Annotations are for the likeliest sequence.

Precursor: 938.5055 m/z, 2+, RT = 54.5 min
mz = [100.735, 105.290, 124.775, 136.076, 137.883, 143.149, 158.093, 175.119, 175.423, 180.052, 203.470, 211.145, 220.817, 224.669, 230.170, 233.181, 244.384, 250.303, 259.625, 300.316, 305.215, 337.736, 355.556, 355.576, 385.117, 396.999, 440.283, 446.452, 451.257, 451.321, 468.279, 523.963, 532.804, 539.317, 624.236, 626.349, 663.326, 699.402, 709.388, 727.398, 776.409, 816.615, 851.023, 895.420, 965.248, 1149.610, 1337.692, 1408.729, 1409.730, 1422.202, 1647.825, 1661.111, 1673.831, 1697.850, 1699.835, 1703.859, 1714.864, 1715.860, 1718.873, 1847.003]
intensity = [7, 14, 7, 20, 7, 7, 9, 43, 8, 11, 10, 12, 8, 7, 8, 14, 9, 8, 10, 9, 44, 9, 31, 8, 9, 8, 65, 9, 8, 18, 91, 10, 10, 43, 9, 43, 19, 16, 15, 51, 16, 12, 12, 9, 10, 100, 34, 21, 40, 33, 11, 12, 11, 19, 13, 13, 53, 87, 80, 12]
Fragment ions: 136.076 = immonium Y | 158.093 = y1-NH3 | 175.119 = y1 | 211.145 = int(PL) | 305.215 = intact tag | 440.283 = a1 | 468.279 = b1 | 539.317 = b2 | 626.349 = b3 | 663.326 = y7 | 699.402 = a4 | 709.388 = b4-H2O | 727.398 = b4 | 776.409 = y8 | 1149.610 = y11 | 1337.692 = y13 | 1408.729 = y14
Putative peptide: [TMTpro]-YASTPLYLGATAGMR
Confidence: 99%
Alternatives: none in contention
PTMs: a TMTpro tag on the N-terminus | Formula: C78[13C]7H135N19[15N]2O24S | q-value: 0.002 | Protein: Ectonucleoside triphosphate diphosphohydrolase 2 (Entpd2, O55026) | Measured neutral mass: 1874.996 Da | Order not shown by the fragments: P5-Y7, G9-M14

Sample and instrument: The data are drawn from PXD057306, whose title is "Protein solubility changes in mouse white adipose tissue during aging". Biological source: Mus musculus. The proteins were cleaved with trypsin. Data were collected with HCD fragmentation on Q Exactive HF.